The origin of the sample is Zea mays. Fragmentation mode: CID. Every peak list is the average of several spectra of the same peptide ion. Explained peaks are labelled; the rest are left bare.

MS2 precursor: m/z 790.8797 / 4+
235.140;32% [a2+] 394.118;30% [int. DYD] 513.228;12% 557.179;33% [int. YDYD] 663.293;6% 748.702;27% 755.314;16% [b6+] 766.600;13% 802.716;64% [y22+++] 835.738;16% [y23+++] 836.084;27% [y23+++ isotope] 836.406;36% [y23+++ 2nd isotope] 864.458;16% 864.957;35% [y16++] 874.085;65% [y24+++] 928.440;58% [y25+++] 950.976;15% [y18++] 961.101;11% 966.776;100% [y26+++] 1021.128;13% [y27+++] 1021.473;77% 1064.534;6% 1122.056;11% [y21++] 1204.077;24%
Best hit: VYDYDVYNDLGDPDKNPAHQRPVLGGN[+0.9840]K 0.35; alternatively VYDYDVYNDLGDPDKN[+0.9840]PAHQRPVLGGNK 0.25; alternatively VYDYDVYNDLGDPDKNPAHQ[+0.9840]RPVLGGNK 0.15; alternatively VYDYDVYN[+0.9840]DLGDPDKNPAHQRPVLGGNK 0.10
The site of the modification is ambiguous.